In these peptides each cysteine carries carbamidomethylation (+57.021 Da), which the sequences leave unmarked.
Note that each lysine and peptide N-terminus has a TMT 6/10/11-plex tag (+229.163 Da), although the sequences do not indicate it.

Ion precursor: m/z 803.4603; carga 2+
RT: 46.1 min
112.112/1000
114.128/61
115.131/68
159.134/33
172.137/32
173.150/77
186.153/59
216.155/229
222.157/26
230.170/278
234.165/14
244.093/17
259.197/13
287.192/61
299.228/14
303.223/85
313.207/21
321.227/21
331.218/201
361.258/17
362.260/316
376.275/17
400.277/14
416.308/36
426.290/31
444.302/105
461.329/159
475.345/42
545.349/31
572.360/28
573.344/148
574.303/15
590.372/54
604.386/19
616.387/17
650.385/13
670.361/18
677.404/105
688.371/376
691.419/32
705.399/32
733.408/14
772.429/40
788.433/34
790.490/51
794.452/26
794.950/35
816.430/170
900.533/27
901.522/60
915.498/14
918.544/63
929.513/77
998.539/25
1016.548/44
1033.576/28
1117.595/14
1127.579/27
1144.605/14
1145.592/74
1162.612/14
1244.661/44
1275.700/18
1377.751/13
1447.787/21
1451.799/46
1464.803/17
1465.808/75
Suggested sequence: TLENLTDP(ox)TK (low, 60%); alternatively TLENLTP(ox)DTK (very low, 5%)
Identified fragments (best match): 376.275 [y1]; 590.372 [y3]; 705.399 [y4]; 1033.576 [y7]; 1162.612 [y8]; 1275.700 [y9]; 331.218 [b1]; 444.302 [b2]; 573.344 [b3]; 901.522 [b6]; 1016.548 [b7]; 572.360 [y3-H2O]; 688.371 [y4-NH3]; 788.433 [y5-H2O]; 1144.605 [y8-H2O]; 1145.592 [y8-NH3]; 426.290 [b2-H2O]; 670.361 [b4-NH3]; 998.539 [b7-H2O]; 303.223 [a1]; 416.308 [a2]; 545.349 [a3]; 794.452 [precursor-H2O++]; 794.950 [precursor-NH3++]; 230.170 [intact tag]

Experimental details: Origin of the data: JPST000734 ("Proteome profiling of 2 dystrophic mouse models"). Sample species: Mus musculus. Experimental condition: strain: C57BL/6 background; material: tibialis anterior muscle; health: mixed: healthy and Duchenne muscular dystrophy models; time: 16 weeks of age; multiplexed genotypes: wild type, mdx, mdx52 (3 mice each); fraction: IEF fraction 25. Protein cleavage by trypsin. The instrument in this experiment was Q Exactive; ions were fragmented by HCD.